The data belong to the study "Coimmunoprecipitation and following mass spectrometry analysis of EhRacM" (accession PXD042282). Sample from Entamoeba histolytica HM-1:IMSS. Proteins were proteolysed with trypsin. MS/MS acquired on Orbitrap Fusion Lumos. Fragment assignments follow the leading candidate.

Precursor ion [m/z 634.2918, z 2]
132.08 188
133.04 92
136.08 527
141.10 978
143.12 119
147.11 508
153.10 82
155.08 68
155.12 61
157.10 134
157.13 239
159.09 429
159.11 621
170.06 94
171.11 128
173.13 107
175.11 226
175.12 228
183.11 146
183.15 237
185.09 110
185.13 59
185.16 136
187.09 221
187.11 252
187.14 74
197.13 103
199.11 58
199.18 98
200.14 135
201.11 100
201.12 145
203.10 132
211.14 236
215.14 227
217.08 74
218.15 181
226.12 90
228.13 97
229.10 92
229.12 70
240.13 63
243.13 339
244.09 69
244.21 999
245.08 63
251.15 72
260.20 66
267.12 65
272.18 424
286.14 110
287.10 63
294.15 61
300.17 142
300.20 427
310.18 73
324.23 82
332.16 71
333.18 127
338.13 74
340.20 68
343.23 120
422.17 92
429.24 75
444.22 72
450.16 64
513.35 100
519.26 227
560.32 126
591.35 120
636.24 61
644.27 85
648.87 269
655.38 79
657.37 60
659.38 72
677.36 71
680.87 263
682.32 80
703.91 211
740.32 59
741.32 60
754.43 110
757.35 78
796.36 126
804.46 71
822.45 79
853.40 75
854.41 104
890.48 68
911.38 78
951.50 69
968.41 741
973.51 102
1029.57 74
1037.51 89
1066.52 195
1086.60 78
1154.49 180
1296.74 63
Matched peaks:
147.11  y1
218.15  y2
333.18  y3
519.26  y4
682.32  y5
796.36  y6
911.38  y7
968.41  y8
1154.49  y9
300.17  b2
200.14  y2-H2O
201.12  y2-NH3
272.18  a2
287.10  int GDN
450.16  int GDNY
136.08  imm Y
159.09  imm W
Possible identities:
1. LWGDNYWDAK [0.99]
Theoretical neutral mass: 1266.5669 Da; Cleavages seen: 9 of 9; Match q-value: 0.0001; Measured neutral mass: 1266.569 Da; Residues the ladder does not order: none